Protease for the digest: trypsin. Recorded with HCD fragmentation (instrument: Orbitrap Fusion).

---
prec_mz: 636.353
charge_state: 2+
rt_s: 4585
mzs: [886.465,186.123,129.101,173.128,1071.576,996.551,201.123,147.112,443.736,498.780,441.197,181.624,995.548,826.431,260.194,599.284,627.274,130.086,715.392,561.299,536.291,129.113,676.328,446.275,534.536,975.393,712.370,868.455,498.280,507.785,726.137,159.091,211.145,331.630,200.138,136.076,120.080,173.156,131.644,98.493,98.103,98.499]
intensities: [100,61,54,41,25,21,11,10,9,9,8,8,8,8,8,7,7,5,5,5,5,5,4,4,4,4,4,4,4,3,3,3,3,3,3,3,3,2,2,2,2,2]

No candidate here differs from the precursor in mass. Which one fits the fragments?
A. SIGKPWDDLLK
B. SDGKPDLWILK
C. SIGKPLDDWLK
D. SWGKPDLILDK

It is C, SIGKPLDDWLK.

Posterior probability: 99%
Peaks accounted for: y1-H2O (129.101), y1-NH3 (130.086), y1 (147.112), Imm-W (159.091), a2 (173.128), internal GK (186.123), b2 (201.123), internal PL (211.145), y2 (260.194), internal PLDD (441.197), y7^2 (443.736), y3 (446.275), y8-H2O^2 (498.780), y8^2 (507.785), y9^2 (536.291), y4 (561.299), internal PLDDW (627.274), y5 (676.328), b8 (826.431), y7-H2O (868.455), y7 (886.465), y8-H2O (996.551), y9 (1071.576)